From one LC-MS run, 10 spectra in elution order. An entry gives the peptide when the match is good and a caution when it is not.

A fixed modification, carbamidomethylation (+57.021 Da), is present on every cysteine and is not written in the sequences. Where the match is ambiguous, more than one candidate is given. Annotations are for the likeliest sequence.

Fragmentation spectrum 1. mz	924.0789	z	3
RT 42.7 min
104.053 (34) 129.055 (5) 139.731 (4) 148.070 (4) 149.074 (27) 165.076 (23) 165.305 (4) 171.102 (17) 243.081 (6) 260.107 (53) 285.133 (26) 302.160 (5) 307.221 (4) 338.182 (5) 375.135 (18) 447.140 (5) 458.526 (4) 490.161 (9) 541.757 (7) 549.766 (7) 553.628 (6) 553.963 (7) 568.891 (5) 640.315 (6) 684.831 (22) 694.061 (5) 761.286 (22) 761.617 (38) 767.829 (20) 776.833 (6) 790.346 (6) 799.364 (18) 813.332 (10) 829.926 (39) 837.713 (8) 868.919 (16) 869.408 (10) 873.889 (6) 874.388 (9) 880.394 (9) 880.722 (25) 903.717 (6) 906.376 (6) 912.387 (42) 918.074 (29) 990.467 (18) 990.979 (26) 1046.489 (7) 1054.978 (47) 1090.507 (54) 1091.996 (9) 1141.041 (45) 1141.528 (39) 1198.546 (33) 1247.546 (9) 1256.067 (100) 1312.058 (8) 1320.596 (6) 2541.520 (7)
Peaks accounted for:
104.053  immonium M
243.081  b2-17
260.107  b2
338.182  y5^2
375.135  b3
490.161  b4
799.364  y20^3
837.713  y21^3
868.919  y14^2
874.388  y7-17
880.394  y22^3
880.722  y22^3 13C
918.074  parent-18^3
990.467  y16^2
1046.489  y17-17^2
1054.978  y17^2
1090.507  y18^2
1141.041  y19^2
1198.546  y20^2
1247.546  y21-17^2
1256.067  y21^2
Call: MQN[Deamidated]DTAENETTEKEEKSESRQER
Certainty: 90%
Modified residues: deamidation on N3
Mass error: +5.5 ppm
Order not fixed by the main ion series: N8-E9, T10-E18, S19-R23

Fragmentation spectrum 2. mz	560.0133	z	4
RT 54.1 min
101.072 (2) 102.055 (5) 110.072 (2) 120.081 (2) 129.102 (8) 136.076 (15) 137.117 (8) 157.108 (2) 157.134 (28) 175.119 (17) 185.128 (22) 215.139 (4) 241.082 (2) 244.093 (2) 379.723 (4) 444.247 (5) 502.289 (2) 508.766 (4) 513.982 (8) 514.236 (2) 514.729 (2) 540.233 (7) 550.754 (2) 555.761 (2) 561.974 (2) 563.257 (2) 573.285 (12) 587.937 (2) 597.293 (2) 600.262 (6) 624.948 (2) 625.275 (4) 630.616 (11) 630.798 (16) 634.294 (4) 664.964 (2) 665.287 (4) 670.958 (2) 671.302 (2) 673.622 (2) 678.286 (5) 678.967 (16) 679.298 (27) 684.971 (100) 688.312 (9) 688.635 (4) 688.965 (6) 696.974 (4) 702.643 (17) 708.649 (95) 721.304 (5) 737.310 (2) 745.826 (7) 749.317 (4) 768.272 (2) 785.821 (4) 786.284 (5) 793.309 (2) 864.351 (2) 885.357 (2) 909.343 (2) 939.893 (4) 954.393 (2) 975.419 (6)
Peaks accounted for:
101.072  immonium Q
102.055  immonium E
136.076  immonium Y
157.108  y1-18
157.134  a2
175.119  y1
185.128  b2
379.723  y6^2
444.247  y7^2
508.766  y8^2
513.982  y16^4
514.236  y16^4 13C
563.257  internal YQRN[Deamidated]
573.285  y9^2
630.616  y15^3
630.798  y10^2
684.971  y16^3
688.312  y11^2
708.649  y17^3
737.310  y12-17^2
745.826  y12^2
Call: IAYQRN[Deamidated]DDDEEEAARERR
Certainty: 50%
Other possibilities: IAYQRNDDDEEEAARERR via the M+1 peak, probability 25%; IAYQ[Deamidated]RNDDDEEEAARERR, probability 20%

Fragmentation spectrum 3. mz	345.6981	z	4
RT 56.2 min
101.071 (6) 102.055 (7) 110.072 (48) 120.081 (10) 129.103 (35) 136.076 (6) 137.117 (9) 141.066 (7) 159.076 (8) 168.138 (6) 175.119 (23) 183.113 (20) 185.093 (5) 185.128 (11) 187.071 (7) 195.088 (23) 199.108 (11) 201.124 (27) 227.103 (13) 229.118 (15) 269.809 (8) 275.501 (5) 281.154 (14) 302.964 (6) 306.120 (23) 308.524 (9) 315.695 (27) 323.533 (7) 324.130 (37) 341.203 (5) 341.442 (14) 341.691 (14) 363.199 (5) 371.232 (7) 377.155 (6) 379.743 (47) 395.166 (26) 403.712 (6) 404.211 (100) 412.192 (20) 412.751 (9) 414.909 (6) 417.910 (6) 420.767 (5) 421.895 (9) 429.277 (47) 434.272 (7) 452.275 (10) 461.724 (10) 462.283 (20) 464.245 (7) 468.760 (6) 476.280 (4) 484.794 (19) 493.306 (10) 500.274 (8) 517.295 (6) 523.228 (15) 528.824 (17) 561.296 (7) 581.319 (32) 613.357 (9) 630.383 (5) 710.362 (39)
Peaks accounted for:
101.071  immonium Q
102.055  immonium E
110.072  immonium H
159.076  internal GE-28
175.119  y1
187.071  internal GE
195.088  b2
306.120  b3-18
315.695  y4^2
324.130  b3
341.442  parent-17^4
341.691  parent-17^4 13C
371.232  y5-17^2
377.155  b4-18
379.743  y5^2
395.166  b4
414.909  y10^3
420.767  y6-17^2
429.277  y6^2
484.794  y7-17^2
493.306  y7^2
500.274  y3-17
517.295  y3
523.228  b5
528.824  y8^2
613.357  y4-17
630.383  y4
Call: HGEAQVKIWRR
Certainty: 99%
Modified residues: none
Mass error: +3.7 ppm
Order not fixed by the main ion series: W9-R10

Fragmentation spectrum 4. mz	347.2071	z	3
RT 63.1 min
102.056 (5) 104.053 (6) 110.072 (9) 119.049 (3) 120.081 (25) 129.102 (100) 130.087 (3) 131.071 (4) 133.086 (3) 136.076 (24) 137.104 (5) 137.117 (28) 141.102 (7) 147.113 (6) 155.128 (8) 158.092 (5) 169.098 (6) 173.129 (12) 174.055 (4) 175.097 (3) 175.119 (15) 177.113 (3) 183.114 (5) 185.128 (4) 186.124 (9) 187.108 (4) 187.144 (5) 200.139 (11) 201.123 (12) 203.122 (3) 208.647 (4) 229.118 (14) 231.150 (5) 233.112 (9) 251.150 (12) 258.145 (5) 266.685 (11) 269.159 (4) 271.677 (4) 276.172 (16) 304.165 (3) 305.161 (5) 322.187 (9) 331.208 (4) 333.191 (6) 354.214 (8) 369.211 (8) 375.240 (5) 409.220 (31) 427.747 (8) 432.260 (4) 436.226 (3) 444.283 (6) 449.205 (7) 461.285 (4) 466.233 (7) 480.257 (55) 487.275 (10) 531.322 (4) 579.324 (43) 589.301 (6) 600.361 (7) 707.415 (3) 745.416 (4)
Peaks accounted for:
120.081  immonium F
158.092  y1-17
169.098  b2-17
175.119  y1
186.124  b2
231.150  b4^2
258.145  internal VAS
271.677  b5-18^2
305.161  y2-17
322.187  y2
333.191  b3
354.214  y6^2
375.240  internal FKV
409.220  y3
427.747  y7^2
461.285  b4
480.257  y4
579.324  y5
707.415  y6
Call: GKFKVASFR
Certainty: 99%
Modified residues: none
Mass error: +1.9 ppm
Order not fixed by the main ion series: G1-K2

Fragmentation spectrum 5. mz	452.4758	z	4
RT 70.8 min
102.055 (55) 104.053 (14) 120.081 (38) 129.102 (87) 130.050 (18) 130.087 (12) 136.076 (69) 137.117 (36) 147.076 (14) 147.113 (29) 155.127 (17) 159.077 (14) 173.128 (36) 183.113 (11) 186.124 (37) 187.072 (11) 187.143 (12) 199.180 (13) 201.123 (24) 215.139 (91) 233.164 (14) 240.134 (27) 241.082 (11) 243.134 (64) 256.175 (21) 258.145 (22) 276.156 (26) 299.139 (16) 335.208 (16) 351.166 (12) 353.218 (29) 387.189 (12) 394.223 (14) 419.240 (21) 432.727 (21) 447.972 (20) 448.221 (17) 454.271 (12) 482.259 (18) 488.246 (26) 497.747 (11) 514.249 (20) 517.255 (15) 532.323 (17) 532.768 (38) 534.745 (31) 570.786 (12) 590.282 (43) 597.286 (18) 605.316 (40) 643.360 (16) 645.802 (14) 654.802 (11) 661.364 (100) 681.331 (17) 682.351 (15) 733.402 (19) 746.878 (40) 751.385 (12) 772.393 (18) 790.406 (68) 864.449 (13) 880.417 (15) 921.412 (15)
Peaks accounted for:
102.055  immonium E
104.053  immonium M
120.081  b2-18^2
129.102  y1-18
130.087  y1-17
147.113  y1
240.134  b2-17
258.145  y2-18
276.156  y2
353.218  b3-17
387.189  y3-18
432.727  y7^2
447.972  parent-18^4
448.221  parent-17^4
482.259  b4-17
488.246  y8-18^2
532.768  y9^2
590.282  y10^2
605.316  y5
645.802  y11-18^2
654.802  y11^2
733.402  y6
864.449  y7
Call: QKLEEDAEMKSLEEK
Certainty: 99%
Modified residues: none
Mass error: +1.3 ppm
Order not fixed by the main ion series: Q1-E4, A7-E8, S11-E13

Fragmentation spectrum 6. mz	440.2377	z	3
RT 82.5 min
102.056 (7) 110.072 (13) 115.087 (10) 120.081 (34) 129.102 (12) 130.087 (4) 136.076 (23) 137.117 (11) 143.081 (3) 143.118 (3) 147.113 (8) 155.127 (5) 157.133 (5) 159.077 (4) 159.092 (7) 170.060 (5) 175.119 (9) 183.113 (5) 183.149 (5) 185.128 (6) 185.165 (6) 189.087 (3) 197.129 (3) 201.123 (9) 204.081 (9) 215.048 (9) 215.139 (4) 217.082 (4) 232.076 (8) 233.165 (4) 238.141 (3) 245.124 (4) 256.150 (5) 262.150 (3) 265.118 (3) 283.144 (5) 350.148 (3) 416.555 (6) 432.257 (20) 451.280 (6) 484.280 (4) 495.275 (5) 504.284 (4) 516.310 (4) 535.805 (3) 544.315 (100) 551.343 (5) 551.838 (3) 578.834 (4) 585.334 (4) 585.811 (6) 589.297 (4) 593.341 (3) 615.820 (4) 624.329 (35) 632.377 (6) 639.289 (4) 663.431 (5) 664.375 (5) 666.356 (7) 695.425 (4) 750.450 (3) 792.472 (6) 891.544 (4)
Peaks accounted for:
102.056  immonium E
175.119  y1
204.081  a2
232.076  b2
245.124  y2-17
262.150  y2
416.555  y11^3
432.257  y4
451.280  y8^2
535.805  y10-17^2
544.315  y10^2
615.820  y11-17^2
624.329  y11^2
632.377  y6
Call: ACGERLSLGLSR
Certainty: 99%
Modified residues: only the fixed ones
Mass error: +6.8 ppm
Order not fixed by the main ion series: G3-E4, R5-L6, S7-L8, G9-L10

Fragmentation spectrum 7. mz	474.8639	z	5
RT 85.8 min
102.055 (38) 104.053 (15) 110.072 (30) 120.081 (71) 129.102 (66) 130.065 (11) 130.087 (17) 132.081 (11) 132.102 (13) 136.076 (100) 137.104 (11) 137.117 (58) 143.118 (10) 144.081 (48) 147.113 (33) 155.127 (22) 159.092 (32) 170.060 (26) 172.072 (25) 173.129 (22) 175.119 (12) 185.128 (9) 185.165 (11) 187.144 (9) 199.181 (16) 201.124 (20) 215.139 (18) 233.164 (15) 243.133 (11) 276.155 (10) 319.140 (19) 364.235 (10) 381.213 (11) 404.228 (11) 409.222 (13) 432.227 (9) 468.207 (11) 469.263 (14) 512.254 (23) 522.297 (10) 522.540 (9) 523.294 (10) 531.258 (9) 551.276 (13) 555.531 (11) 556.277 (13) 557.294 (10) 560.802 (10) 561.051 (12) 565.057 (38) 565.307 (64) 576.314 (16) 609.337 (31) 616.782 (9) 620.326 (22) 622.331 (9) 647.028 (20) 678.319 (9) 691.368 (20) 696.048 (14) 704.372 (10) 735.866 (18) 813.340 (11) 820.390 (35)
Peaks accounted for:
102.055  immonium E
104.053  immonium M
110.072  immonium H
120.081  immonium F
129.102  y1-18
130.087  y1-17
143.118  a2
147.113  y1
276.155  y2
319.140  internal GNF
404.228  a4
432.227  b4
576.314  y16^3
609.337  y17^3
620.326  y6
647.028  y18^3
691.368  y7
696.048  y19^3
735.866  y14^2
820.390  y8
Call: IGNFIVKKPM[Oxidation]VLGHEASGTVEK
Certainty: 90%
Modified residues: oxidation on M10
Mass error: +2.3 ppm
Order not fixed by the main ion series: I1-N3, P9-H14, S17-V20

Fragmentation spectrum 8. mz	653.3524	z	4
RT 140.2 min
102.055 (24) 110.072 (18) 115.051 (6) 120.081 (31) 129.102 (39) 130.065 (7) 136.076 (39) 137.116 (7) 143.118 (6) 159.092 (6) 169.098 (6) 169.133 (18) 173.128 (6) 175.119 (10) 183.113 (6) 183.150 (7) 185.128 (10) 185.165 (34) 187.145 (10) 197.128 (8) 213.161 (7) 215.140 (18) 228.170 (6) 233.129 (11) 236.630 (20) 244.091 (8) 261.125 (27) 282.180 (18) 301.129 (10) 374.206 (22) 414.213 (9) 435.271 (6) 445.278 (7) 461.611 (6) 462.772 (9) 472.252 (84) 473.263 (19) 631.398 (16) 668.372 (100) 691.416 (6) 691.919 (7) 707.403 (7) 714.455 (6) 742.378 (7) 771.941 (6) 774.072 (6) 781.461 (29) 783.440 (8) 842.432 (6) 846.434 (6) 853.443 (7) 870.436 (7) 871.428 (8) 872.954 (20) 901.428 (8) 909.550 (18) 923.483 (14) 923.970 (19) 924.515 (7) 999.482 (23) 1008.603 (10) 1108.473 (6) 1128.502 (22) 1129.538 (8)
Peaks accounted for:
102.055  immonium E
110.072  immonium H
136.076  immonium Y
169.098  internal PA
169.133  internal PV-28
175.119  y1
185.165  a2
197.128  internal PV
213.161  b2
228.170  internal VK
233.129  internal PY-28
236.630  y4^2
261.125  internal PY
301.129  internal YH
374.206  internal PYL
414.213  internal IYH
472.252  y4
668.372  y6
691.416  y12^2
691.919  y12^2 13C
714.455  internal PYLVKI
781.461  y7
842.432  b14-18^2
870.436  b7
909.550  y8
999.482  b8
1008.603  y9
1128.502  b9
Call: VIYHLDEEETPYLVKIPVPAER
Certainty: 99%
Modified residues: none
Mass error: +2.4 ppm
Order not fixed by the main ion series: V1-I2, Y3-E7, P11-L13, P17-V18, P19-E21

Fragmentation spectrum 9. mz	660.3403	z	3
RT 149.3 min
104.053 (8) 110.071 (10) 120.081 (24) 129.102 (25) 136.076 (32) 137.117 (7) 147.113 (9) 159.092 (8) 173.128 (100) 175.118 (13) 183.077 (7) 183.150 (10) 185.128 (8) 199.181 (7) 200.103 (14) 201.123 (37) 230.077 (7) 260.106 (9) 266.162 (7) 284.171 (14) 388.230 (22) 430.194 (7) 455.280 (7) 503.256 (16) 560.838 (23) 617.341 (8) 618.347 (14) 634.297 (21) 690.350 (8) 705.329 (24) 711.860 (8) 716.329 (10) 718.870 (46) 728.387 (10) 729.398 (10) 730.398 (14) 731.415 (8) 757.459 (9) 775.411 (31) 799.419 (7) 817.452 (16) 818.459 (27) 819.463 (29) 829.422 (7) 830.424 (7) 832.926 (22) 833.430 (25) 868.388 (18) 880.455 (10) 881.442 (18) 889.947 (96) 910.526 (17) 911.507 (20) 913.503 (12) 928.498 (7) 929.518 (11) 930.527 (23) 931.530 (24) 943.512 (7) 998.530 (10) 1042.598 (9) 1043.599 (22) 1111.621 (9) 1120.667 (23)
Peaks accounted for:
104.053  immonium M
136.076  immonium Y
173.128  a2
175.118  y1
201.123  b2
230.077  internal ND
388.230  y3
430.194  b4
503.256  y4
634.297  y5
690.350  y11^2
705.329  y6
718.870  y12^2
775.411  y13^2
832.926  y14^2
833.430  y14^2 13C
868.388  y7
881.442  y15-17^2
889.947  y15^2
998.530  b9
1111.621  b10
Call: SLNDLGLRELYAMDVNR
Certainty: 99%
Modified residues: none
Mass error: +2.5 ppm
Order not fixed by the main ion series: S1-L2, L7-E9, V15-N16

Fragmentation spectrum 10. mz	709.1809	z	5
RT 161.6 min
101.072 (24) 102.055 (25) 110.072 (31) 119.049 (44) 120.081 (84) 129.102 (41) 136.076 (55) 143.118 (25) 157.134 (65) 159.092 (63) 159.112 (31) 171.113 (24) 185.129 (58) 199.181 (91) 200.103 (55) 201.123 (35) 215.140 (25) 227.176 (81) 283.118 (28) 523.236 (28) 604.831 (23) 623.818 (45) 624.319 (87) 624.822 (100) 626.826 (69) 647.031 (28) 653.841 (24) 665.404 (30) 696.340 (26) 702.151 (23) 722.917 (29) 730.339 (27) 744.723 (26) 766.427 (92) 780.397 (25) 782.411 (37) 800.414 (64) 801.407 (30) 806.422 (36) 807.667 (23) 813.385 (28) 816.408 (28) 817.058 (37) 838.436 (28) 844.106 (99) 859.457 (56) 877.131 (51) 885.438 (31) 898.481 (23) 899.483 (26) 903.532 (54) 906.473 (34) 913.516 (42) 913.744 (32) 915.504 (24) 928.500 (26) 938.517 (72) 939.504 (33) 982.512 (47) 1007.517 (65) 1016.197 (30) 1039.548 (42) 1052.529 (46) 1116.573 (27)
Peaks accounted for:
101.072  immonium Q
102.055  immonium E
129.102  y1-18
199.181  a2
201.123  y2-17
227.176  b2
665.404  y12^2
722.917  y13^2
744.723  y21^3
766.427  y14^2
782.411  y22^3
800.414  b8
844.106  y24^3
859.457  y16^2
877.131  y25^3
913.516  b9
1039.548  y30^3
1052.529  y20^2
1116.573  y21^2
Call: ILAQATSDLVNAIKADAEGESDLENSRKLLSAAK
Certainty: 90%
Modified residues: none
Mass error: +1.3 ppm
Order not fixed by the main ion series: A3-Q4, A5-D8, N11-A12, A15-E18, G19-E20, L23-K34

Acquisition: The sample analysed here came from Homo sapiens. Recorded for this sample: material: prostate tissue, FFPE radical prostatectomy; extract: whole cell protein extract, FASP digest; method: super-SILAC spike-in, SAX fractionation, Q Exactive. enzyme=trypsin. Which fragmentation method? HCD.